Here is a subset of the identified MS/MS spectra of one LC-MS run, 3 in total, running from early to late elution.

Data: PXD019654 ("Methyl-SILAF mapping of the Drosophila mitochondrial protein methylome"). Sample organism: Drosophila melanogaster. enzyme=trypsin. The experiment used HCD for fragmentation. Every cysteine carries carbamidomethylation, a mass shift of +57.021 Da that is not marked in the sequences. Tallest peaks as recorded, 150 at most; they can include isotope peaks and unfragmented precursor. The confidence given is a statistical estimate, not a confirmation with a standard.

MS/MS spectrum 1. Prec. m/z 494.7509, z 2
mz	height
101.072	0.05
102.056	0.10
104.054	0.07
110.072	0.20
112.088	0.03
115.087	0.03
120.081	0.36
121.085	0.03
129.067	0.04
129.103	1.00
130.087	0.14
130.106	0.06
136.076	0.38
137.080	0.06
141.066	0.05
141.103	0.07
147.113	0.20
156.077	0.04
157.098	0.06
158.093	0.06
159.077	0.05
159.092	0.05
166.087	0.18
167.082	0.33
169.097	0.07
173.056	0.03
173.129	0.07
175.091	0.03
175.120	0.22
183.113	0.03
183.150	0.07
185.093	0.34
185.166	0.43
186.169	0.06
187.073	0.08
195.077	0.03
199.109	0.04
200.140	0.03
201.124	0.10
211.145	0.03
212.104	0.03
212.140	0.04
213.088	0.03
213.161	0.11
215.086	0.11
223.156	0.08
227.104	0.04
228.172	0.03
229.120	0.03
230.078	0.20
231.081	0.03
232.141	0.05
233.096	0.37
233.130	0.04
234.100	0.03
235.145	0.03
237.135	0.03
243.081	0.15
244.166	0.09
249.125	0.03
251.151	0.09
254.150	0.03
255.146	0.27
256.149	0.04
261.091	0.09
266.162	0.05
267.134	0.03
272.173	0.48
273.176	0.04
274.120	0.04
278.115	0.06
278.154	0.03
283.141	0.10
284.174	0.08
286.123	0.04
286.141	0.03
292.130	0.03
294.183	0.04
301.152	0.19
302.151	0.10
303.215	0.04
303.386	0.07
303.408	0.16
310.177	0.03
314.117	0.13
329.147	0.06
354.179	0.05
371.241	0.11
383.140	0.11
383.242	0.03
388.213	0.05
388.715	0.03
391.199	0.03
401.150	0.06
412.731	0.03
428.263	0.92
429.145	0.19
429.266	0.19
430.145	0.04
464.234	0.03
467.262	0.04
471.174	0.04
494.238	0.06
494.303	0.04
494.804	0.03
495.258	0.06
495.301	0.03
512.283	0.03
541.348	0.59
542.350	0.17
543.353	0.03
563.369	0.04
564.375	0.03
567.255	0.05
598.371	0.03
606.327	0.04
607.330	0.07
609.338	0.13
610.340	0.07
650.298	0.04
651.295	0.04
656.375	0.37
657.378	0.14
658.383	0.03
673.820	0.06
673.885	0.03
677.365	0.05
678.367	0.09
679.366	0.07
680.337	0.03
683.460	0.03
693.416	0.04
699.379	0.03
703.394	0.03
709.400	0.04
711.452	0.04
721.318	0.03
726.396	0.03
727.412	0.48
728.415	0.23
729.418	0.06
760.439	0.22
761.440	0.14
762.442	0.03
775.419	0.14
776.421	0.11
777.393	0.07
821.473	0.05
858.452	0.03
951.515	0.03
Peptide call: EMADLGVPR with an M+1 precursor (prob. 0.90)
Monoisotopic mass: 986.4855 Da | Residues whose order the peaks leave open: none
Marked peaks:
ion	m/z
a1	102.056
imm(M)	104.054
imm(R-NH3)	112.088
y1-NH3	158.093
y1	175.120
a2	233.096
a2 isotope	234.100
b2-H2O	243.081
int. GVP	254.150
y2-NH3	255.146
y2-NH3 isotope	256.149
b2	261.091
y2	272.173
y2 isotope	273.176
int. DLG	286.141
b3-H2O	314.117
y3	371.241
y4	428.263
b4-H2O	429.145
y4 isotope	429.266
b4-H2O isotope	430.145
y5	541.348
y5 isotope	542.350
y5 2nd isotope	543.353
y6	656.375
y6 isotope	657.378
y6 2nd isotope	658.383
y7-H2O	709.400
y7	727.412
y7 isotope	728.415
y7 2nd isotope	729.418
y8	858.452

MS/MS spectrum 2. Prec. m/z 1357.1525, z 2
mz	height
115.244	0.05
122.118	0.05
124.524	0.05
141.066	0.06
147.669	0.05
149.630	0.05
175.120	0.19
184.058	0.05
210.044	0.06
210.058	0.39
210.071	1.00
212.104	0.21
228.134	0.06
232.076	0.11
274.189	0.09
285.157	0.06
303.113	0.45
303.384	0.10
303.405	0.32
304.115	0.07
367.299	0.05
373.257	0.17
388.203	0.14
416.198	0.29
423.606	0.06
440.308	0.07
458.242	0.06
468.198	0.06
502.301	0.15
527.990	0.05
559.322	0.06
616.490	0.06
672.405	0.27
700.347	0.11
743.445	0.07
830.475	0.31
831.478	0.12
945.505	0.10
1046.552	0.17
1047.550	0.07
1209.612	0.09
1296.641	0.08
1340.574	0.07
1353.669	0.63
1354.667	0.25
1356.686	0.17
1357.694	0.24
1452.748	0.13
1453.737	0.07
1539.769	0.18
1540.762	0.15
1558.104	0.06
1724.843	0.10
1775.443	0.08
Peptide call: ACAILNGCQGQSVGSYTDSAGLEVVR with an M+1 precursor (prob. 0.98)
Monoisotopic mass: 2711.2643 Da | From protein: alanine transaminase (Alat, Q9VYD9) | Residues whose order the peaks leave open: A1-C2, L5-G7, C8-Q9, G10-Q11, G21-L22
Marked peaks:
ion	m/z
y1	175.120
int. LN	228.134
b2	232.076
y2	274.189
int. LNG	285.157
b3	303.113
int. TDS	304.115
y3	373.257
a4	388.203
b4	416.198
int. CAIL	458.242
y4	502.301
y6	672.405
b7	700.347
y7	743.445
y8	830.475
y8 isotope	831.478
y9	945.505
y10	1046.552
y10 isotope	1047.550
y11	1209.612
y12	1296.641
y13	1353.669
y13 isotope	1354.667
y14	1452.748
y15	1539.769
y15 isotope	1540.762
y17	1724.843

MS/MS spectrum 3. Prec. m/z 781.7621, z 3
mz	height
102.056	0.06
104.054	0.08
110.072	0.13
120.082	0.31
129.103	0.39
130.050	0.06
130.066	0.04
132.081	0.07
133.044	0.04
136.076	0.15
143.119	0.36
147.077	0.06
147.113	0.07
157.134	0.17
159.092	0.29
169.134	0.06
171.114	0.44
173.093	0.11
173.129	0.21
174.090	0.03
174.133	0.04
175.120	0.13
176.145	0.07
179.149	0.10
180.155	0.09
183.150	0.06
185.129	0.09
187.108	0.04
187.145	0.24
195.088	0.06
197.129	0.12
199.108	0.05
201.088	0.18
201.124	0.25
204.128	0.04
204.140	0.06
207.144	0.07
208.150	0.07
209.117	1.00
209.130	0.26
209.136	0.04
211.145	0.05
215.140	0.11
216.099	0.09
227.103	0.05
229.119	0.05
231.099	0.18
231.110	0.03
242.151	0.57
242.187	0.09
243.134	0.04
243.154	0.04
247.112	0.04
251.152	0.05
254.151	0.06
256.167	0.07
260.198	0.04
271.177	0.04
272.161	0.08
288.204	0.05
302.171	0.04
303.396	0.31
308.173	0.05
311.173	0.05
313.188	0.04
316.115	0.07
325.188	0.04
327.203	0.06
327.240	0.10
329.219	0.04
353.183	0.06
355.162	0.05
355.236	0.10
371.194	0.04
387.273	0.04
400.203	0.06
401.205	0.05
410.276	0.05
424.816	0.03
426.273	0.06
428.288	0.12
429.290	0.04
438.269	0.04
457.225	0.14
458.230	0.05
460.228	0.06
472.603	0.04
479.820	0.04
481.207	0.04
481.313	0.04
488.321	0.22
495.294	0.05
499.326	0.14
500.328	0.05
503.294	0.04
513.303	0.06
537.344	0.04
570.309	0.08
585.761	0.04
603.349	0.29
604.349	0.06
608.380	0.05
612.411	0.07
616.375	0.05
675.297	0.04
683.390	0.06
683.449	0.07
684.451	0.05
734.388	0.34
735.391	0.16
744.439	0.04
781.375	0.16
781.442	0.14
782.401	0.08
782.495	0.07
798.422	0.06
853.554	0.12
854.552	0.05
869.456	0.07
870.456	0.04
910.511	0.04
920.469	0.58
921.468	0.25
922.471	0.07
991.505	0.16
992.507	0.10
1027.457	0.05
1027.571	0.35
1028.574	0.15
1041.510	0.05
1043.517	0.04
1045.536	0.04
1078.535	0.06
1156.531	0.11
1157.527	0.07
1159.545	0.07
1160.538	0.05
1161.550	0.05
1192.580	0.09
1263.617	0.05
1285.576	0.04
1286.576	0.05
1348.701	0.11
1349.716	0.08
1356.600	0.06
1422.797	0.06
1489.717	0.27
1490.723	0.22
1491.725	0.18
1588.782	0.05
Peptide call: AVAIASLKVPEANSAWMDTVIR with an M+1 precursor (prob. 0.99)
Monoisotopic mass: 2341.2464 Da | Residues whose order the peaks leave open: A1-V2, L7-K8, P10-E11
Marked peaks:
ion	m/z
imm(E)	102.056
imm(M)	104.054
a2	143.119
imm(W)	159.092
b2	171.114
y1	175.120
b3	242.151
b3 isotope	243.154
int. IAS-H2O	254.151
int. AIA	256.167
y2-NH3	271.177
int. IAS	272.161
y2	288.204
a4	327.240
int. SLK	329.219
b4	355.236
y3	387.273
b5	426.273
int. SLKV	428.288
int. SLKV isotope	429.290
y4	488.321
b6-H2O	495.294
b6	513.303
y5	603.349
y5 isotope	604.349
b7-H2O	608.380
y6	734.388
y6 isotope	735.391
b9	853.554
b9 isotope	854.552
y7	920.469
y7 isotope	921.468
y7 2nd isotope	922.471
y8	991.505
y8 isotope	992.507
y9	1078.535
y10	1192.580
y11	1263.617
b15	1422.797
y13	1489.717
y13 isotope	1490.723
y13 2nd isotope	1491.725
y14	1588.782